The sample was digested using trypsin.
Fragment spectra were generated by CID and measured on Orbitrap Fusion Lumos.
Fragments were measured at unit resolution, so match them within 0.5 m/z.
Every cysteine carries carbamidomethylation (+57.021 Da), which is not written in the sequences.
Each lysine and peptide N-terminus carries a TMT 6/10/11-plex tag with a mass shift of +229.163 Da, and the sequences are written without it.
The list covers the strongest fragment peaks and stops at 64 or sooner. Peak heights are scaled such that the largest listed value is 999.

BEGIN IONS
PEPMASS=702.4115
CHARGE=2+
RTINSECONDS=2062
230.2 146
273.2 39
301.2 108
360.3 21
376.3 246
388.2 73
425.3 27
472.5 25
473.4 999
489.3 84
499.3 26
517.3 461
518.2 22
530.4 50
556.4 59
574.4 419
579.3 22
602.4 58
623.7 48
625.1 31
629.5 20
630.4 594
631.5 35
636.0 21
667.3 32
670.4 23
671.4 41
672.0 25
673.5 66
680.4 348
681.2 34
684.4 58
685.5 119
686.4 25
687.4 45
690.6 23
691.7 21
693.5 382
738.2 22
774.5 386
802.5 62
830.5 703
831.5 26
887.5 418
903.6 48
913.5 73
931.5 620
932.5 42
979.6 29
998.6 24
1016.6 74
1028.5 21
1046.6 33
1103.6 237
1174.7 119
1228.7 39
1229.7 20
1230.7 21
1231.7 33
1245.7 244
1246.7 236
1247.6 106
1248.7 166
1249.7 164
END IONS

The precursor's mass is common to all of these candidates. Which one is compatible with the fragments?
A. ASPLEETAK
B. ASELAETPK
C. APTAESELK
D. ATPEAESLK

Answer: B (ASELAETPK). Matches (b and y ions) = 6 for A, 14 for B, 6 for C and 7 for D.

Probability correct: 0.99
Explained peaks: 473.4 (y(2)), 830.5 (b(6)), 931.5 (b(7)), 630.4 (b(4)), 517.3 (b(3)), 574.4 (y(3)), 887.5 (y(6)), 774.5 (y(5)), 693.5 (parent-H2O(2+)), 376.3 (y(1)), 1103.6 (y(8)), 685.5 (y(4)-H2O), 301.2 (b(1)), 489.3 (a(3)), 1016.6 (y(7)), 388.2 (b(2)), 913.5 (b(7)-H2O), 673.5 (a(5)), 802.5 (a(6)), 556.4 (y(3)-H2O), 602.4 (a(4)), 903.6 (a(7)), 932.5 (b(7) 13C), 273.2 (a(1)), 631.5 (b(4) 13C), 831.5 (b(6) 13C), 499.3 (b(3)-H2O), 998.6 (y(7)-H2O), 518.2 (b(3) 13C), 360.3 (a(2)), 1028.5 (b(8))